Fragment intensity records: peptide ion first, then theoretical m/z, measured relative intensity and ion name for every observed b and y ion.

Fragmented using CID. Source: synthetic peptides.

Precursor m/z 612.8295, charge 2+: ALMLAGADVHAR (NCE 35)
175.119	1	y1
185.128	2	b2
246.156	3	y2
316.169	20	b3
363.188	2	y7(2+)
383.215	10	y3
398.707	4	y8(2+)
429.253	10	b4
455.249	17	y9(2+)
482.283	16	y4
490.255	1	b10(2+)
500.290	19	b5
520.769	37	y10(2+)
557.312	7	b6
577.311	13	y11(2+)
597.310	37	y5
628.349	5	b7
668.347	15	y6
725.369	100	y7
743.376	7	b8
796.406	69	y8
842.444	6	b9
909.490	17	y9
979.503	8	b10
1040.531	6	y10
1050.540	5	b11

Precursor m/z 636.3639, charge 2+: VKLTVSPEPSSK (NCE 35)
228.171	19	b2
234.145	2	y2
321.177	1	y3
322.666	1	y6(2+)
341.255	13	b3
363.231	1	b7(2+)
366.182	1	y7(2+)
418.230	37	y4
442.302	12	b4
476.279	1	b9(2+)
522.782	1	y10(2+)
541.371	39	b5
547.272	3	y5
563.311	1	b11(2+)
586.830	24	y11(2+)
628.403	17	b6
644.325	22	y6
725.456	1	b7
731.357	92	y7
830.425	37	y8
854.498	30	b8
931.473	66	y9
951.551	1	b9
1038.583	3	b10
1044.557	100	y10
1125.615	3	b11
1172.652	1	y11

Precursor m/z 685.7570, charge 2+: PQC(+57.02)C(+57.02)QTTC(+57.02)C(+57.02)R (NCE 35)
226.119	14	b2
335.150	16	y2
386.149	18	b3
413.171	1	y6(2+)
493.186	3	y7(2+)
495.180	25	y3
546.180	11	b4
573.201	21	y8(2+)
596.228	36	y4
637.231	31	y9(2+)
674.238	9	b5
697.276	31	y5
775.286	6	b6
825.334	28	y6
876.334	2	b7
985.365	40	y7
1036.365	7	b8
1145.396	100	y8
1196.395	5	b9
1273.454	2	y9

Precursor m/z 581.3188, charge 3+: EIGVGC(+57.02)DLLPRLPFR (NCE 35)
175.119	1	y1
243.134	1	b2
300.155	1	b3
322.187	1	y2
344.716	1	y5(2+)
393.243	8	y6(2+)
399.224	1	b4
419.240	1	y3
449.785	6	y7(2+)
456.245	1	b5
506.327	2	y8(2+)
532.324	1	y4
563.840	6	y9(2+)
616.276	1	b6
643.856	5	y10(2+)
662.358	1	b12(2+)
672.366	100	y11(2+)
721.900	2	y12(2+)
731.303	1	b7
784.419	1	b14(2+)
785.478	1	y6
844.387	1	b8
957.471	1	b9
1011.646	1	y8

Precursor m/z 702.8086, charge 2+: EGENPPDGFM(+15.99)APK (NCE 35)
244.166	8	y2
315.203	4	y3
316.114	3	b3
333.668	1	y6(2+)
391.181	1	y7(2+)
430.157	13	b4
439.707	3	y8(2+)
462.238	5	y4
488.234	100	y9(2+)
527.210	4	b5
545.255	19	y10(2+)
609.307	6	y5
609.777	6	y11(2+)
624.262	1	b6
638.287	1	y12(2+)
666.328	13	y6
739.289	4	b7
781.355	4	y7
796.311	1	b8
878.408	33	y8
943.379	1	b9
975.460	98	y9
1089.503	7	y10
1090.415	6	b10
1161.452	4	b11
1218.546	1	y11
1258.505	1	b12

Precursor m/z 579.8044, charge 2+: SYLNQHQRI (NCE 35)
251.103	19	b2
277.164	2	y4(2+)
288.203	16	y2
341.193	1	y5(2+)
364.187	9	b3
372.177	1	b6(2+)
398.215	25	y6(2+)
416.262	46	y3
454.757	71	y7(2+)
478.230	7	b4
514.257	100	b8(2+)
536.288	15	y8(2+)
553.320	59	y4
606.288	6	b5
681.379	19	y5
743.347	21	b6
795.422	37	y6
871.406	17	b7
908.506	17	y7
1027.507	1	b8

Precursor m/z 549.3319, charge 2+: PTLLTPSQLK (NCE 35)
199.108	16	b2
260.197	2	y2
312.192	24	b3
337.198	1	y6(2+)
388.255	1	y3
393.740	1	y7(2+)
425.276	29	b4
450.282	1	y8(2+)
475.287	3	y4
500.806	1	y9(2+)
526.324	29	b5
572.340	75	y5
623.376	1	b6
673.388	100	y6
710.408	1	b7
786.472	63	y7
838.467	3	b8
899.556	64	y8
951.551	4	b9
1000.604	15	y9

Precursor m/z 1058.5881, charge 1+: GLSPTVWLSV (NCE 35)
456.245	3	b5
504.282	9	y4
555.314	17	b6
603.350	2	y5
704.398	1	y6
741.393	33	b7
801.451	32	y7
854.477	100	b8
888.483	24	y8
941.509	80	b9

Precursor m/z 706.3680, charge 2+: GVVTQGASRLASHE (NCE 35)
256.166	4	b3
285.119	26	y2
357.213	8	b4
372.151	32	y3
400.206	1	y7(2+)
428.735	3	b9(2+)
435.725	1	y8(2+)
443.188	15	y4
464.236	2	y9(2+)
485.272	3	b5
485.277	3	b10(2+)
520.796	4	b11(2+)
528.265	8	y10(2+)
542.293	3	b6
556.273	14	y5
564.312	3	b12(2+)
578.789	53	y11(2+)
613.330	4	b7
628.323	58	y12(2+)
632.841	42	b13(2+)
677.857	4	y13(2+)
700.362	1	b8
712.374	6	y6
799.406	28	y7
856.464	21	b9
870.443	18	y8
927.464	77	y9
969.548	29	b10
1040.585	100	b11
1055.523	21	y10
1127.617	70	b12
1156.571	21	y11
1255.639	3	y12
1264.676	1	b13

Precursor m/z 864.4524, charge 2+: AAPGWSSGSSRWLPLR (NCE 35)
288.203	1	y2
297.156	1	b4
385.256	20	y3
483.235	2	b5
498.340	9	y4
536.307	3	y9(2+)
570.267	1	b6
623.339	5	y11(2+)
657.299	1	b7
672.328	1	b13(2+)
684.419	23	y5
714.321	2	b8
716.378	8	y12(2+)
720.855	2	b14(2+)
777.397	2	b15(2+)
793.415	100	y14(2+)
801.353	4	b9
828.934	13	y15(2+)
840.520	16	y6
927.552	4	y7
1014.584	2	y8
1044.486	13	b11
1071.606	5	y9
1158.638	3	y10
1230.565	5	b12
1245.670	4	y11
1343.649	29	b13
1431.749	1	y12
1440.702	1	b14
1488.771	1	y13
1553.786	27	b15
1585.823	1	y14
1656.860	1	y15

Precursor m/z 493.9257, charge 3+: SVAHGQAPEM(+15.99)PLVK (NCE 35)
147.113	1	y1
187.108	6	b2
198.106	1	b4(2+)
226.616	1	b5(2+)
246.181	1	y2
258.145	1	b3
290.646	1	b6(2+)
326.164	15	b7(2+)
359.265	1	y3
366.702	1	y6(2+)
374.690	7	b8(2+)
395.204	1	b4
415.228	100	y7(2+)
439.212	4	b9(2+)
450.747	13	y8(2+)
452.225	1	b5
456.318	9	y4
512.729	4	b10(2+)
514.776	1	y9(2+)
561.256	1	b11(2+)
580.284	9	b6
603.353	8	y5
611.816	1	y11(2+)
617.798	5	b12(2+)
647.335	67	y12(2+)
651.321	60	b7
667.332	11	b13(2+)
696.869	1	y13(2+)
732.396	7	y6
748.374	1	b8
829.449	37	y7
877.416	1	b9
900.486	1	y8
1024.452	1	b10
1085.566	1	y10

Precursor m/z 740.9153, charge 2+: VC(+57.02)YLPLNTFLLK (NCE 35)
260.106	11	b2
260.197	11	y2
373.281	1	y3
423.170	27	b3
473.292	1	y8(2+)
520.349	2	y4
536.254	29	b4
611.366	2	y10(2+)
621.397	1	y5
633.307	1	b5
691.381	5	y11(2+)
735.440	1	y6
746.391	1	b6
848.524	1	y7
860.433	1	b7
945.577	100	y8
961.481	1	b8
1058.661	23	y9
1108.550	1	b9
1221.634	41	b10
1221.724	41	y10
1334.718	4	b11
1381.755	1	y11

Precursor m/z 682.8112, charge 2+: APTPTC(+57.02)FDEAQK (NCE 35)
270.145	9	b3
275.171	2	y2
346.208	6	y3
367.198	1	b4
369.177	1	y6(2+)
449.192	1	y7(2+)
468.245	3	b5
475.251	20	y4
499.716	5	y8(2+)
548.242	57	y9(2+)
590.278	100	y5
598.766	48	y10(2+)
628.276	2	b6
647.293	21	y11(2+)
737.346	7	y6
775.344	3	b7
890.371	20	b8
897.377	9	y7
998.425	8	y8
1019.414	7	b9
1090.451	5	b10
1095.478	81	y9
1196.525	15	y10
1218.510	9	b11
1293.578	1	y11